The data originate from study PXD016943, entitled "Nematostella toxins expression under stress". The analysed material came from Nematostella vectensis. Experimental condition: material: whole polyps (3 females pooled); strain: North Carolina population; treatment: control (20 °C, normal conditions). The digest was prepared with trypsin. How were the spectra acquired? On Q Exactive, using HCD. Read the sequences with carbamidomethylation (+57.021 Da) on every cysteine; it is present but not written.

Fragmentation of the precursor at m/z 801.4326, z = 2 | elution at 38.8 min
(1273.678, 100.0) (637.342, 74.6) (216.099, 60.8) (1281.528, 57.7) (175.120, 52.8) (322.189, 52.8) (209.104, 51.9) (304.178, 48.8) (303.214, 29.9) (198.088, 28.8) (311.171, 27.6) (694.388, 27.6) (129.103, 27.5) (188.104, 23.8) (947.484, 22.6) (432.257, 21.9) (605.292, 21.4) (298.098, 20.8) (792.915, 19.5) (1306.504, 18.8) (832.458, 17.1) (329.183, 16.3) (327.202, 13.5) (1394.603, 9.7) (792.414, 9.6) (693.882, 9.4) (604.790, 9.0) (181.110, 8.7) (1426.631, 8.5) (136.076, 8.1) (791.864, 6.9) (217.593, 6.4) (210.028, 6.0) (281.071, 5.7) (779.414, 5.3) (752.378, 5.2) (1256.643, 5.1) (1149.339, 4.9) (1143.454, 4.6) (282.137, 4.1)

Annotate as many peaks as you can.
175.120 → y1 +R
303.214 → y2 +K
432.257 → y3 +E
832.458 → y7
947.484 → y8 +D
1273.678 → y11 +PTK
637.342 → y11++
693.882 → y12++ +L
216.099 → b2 +NT
329.183 → b3 +L
1256.643 → y11-NH3
198.088 → b2-H2O
311.171 → b3-H2O
188.104 → a2
792.915 → prec-NH3++
327.202 → internal-PTK

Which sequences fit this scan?
1. NTLPTKDTIADEKR | 99%

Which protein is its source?
Thypedin (NEMVEDRAFT_v1g238389, A7RHW3), residues 69 to 82.

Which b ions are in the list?
b2 and b3.